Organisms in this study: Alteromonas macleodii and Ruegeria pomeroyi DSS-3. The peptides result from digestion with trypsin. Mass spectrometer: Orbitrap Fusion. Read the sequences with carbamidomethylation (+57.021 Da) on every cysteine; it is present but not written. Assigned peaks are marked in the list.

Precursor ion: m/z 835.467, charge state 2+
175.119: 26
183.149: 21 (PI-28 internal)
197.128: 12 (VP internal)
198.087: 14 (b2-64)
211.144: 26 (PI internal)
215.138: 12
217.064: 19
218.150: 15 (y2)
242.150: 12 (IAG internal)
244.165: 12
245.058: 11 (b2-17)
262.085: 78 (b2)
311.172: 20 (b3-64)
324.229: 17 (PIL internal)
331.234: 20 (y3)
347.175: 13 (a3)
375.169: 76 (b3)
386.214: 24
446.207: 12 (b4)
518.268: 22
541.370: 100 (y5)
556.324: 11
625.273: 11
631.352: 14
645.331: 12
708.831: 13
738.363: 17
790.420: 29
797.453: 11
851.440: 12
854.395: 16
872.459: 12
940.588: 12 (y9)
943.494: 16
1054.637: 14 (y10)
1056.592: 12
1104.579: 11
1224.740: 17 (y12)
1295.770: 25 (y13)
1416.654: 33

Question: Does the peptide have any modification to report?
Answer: Modified: yes (oxidation on M1).

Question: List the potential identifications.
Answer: M[Oxidation]NIAGLNAQTVPILAK
How sure: 99%